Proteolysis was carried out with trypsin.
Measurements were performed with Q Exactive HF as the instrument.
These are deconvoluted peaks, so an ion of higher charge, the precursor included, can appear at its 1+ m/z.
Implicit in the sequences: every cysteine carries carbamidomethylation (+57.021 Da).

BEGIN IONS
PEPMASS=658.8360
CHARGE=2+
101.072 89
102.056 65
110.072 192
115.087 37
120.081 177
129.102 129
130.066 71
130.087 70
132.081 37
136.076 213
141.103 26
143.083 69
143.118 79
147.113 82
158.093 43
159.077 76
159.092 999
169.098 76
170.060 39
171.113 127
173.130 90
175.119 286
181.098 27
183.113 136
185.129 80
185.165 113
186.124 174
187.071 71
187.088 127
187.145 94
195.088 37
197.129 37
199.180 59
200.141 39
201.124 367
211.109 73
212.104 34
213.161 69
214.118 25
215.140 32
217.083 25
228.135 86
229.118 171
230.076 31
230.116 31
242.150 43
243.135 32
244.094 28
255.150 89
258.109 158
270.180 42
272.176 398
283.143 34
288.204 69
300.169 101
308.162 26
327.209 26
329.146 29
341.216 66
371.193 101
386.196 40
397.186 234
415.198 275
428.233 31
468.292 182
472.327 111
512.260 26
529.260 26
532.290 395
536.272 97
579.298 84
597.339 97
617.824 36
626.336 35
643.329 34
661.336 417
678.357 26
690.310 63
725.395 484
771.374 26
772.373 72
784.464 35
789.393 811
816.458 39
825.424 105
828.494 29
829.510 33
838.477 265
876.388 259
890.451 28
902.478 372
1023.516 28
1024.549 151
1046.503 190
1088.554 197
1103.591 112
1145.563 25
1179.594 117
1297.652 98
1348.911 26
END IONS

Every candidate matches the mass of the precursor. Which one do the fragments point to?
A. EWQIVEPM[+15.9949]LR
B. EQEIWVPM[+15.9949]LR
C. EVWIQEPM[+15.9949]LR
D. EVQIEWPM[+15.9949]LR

C, which is EVWIQEPM[+15.9949]LR.

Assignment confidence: 99%
Fragment assignments: y(1) (175.119), y(2) (288.204), y(4) (532.290), y(5) (661.336), y(6) (789.393), y(7) (902.478), y(8) (1088.554), b(2) (229.118), b(3) (415.198), y(1)-NH3 (158.093), y(4)-CH4SO (468.292), y(5)-CH4SO (597.339), y(5)-H2O (643.329), y(6)-CH4SO (725.395), y(6)-NH3 (772.373), y(6)-H2O++ (386.196), y(7)-CH4SO (838.477), y(8)-NH3++ (536.272), b(2)-H2O (211.109), b(3)-H2O (397.186), a(1) (102.056), a(2) (201.124), internal QE-CO (230.116), internal IQ (242.150), internal QE (258.109), internal WI-CO (272.176), internal WI (300.169), internal IQE (371.193), immonium Q (101.072), immonium W (159.092)